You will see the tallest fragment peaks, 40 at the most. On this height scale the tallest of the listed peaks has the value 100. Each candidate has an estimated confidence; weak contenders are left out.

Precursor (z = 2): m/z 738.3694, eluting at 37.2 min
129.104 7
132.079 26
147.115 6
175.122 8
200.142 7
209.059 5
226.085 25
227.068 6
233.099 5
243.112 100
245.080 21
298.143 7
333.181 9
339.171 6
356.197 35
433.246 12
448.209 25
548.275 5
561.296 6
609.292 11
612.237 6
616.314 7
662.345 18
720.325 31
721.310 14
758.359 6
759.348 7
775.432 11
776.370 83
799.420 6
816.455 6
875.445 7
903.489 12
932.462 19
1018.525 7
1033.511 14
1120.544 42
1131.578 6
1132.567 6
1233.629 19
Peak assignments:
129.104	y1-H2O
147.115	y1
226.085	b2-NH3
243.112	b2
339.171	b3-NH3
356.197	b3
433.246	y4
548.275	y5
758.359	y7-H2O
759.348	y7-NH3
776.370	y7
875.445	y8
932.462	y9
1033.511	y10
1120.544	y11
1233.629	y12
Interpretation: NQISTGVPMDANTK
Posterior probability: 0.99
Modifications: none
Precursor error: +10.6 ppm
Bond coverage: 9 of 13
Protein match: dextransucrase (KIJ07_01180, A0ABS7V231)
Location: 1065-1078
Taxon: Leuconostoc gelidum
Order taken from the database: N1-Q2, P8-M9, A11-T13

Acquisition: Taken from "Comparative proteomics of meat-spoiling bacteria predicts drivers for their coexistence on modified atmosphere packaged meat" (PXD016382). Conditions of this sample: material: bacterial cells; medium: meat simulation medium; time: exponential growth phase. Digestion enzyme: trypsin. Run on Q Exactive HF-X, fragmented with HCD.